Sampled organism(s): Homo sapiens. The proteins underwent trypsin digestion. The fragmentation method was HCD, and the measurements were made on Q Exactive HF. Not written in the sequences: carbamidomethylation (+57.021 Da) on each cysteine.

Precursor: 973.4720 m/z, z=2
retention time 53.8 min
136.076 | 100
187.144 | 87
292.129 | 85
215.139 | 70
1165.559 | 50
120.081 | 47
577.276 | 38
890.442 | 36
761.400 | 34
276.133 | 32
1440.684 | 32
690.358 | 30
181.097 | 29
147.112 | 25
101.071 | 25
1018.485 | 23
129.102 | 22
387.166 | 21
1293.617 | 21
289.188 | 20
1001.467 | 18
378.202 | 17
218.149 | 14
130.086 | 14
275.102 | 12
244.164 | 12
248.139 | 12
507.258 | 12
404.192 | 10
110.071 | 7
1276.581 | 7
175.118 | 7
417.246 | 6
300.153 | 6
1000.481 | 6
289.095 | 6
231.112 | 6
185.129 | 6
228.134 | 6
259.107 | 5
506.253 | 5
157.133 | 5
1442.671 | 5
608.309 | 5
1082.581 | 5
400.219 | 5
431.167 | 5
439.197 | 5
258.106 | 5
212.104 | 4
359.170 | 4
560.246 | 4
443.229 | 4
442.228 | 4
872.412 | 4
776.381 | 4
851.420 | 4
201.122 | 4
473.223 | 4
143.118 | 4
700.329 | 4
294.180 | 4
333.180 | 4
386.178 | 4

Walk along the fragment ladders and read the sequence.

Precursor record: m/z 973.4720 | charge 2+ | neutral mass 1944.929 Da.

y ions: C-terminus first, starting mass water plus a proton (19.018):
y1 147.112: +128.094 = K
y2 218.149: +71.037 = A
y3 289.188: +71.039 = A
y4 417.246: +128.058 = Q
y5 577.276: +160.030 = C(+57.02)
y6 690.358: +113.082 = L/I
y7 761.400: +71.042 = A
y8 890.442: +129.042 = E
y9 1018.485: +128.043 = Q
y10 1165.559: +147.074 = F
y11 1293.617: +128.058 = Q
y12 1440.684: +147.067 = F
Remaining mass between the last y ion and MH+: 505.25 = a gap (residues unknown)

b ions read from the N-terminal end; the starting point is a proton (1.007):
b2 215.139: +214.132 = a gap that fits L/I + T (order open)
b3 378.202: +163.063 = Y
b4 506.253: +128.051 = Q

The steps fix [gap 214.132]YQFQFQEALCQAAK, where a mass stands for residues that they leave open. Leu and Ile weigh the same, so both are written L.

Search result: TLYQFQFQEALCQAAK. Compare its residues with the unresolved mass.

TL weighs 214.132, for the gap of 214.132.
Whole peptide: calculated 1944.940 Da, measured 1944.929.

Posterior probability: 99%
Peak assignments: imm Y 136.076, a2 187.144, int(YQ) 292.129, b2 215.139, y10 1165.559, imm F 120.081, y5 577.276, y8 890.442, y7 761.400, int(QF) 276.133, y12 1440.684, y6 690.358, y1 147.112, imm Q 101.071, y9 1018.485, y1-H2O 129.102, y11 1293.617, y3 289.188, y9-NH3 1001.467, b3 378.202, y2 218.149, y1-NH3 130.086, int(QF-CO) 248.139, int(QFQ) 404.192, y11-NH3 1276.581, y4 417.246, y9-H2O 1000.481, int(CQ) 289.095, int(AL) 185.129, b4 506.253, int(AL-CO) 157.133, y4-NH3 400.219, int(CQAA) 431.167, int(YQF) 439.197, int(QE) 258.106, y5-NH3 560.246, int(QEAL) 442.228, y8-H2O 872.412, y2-NH3 201.122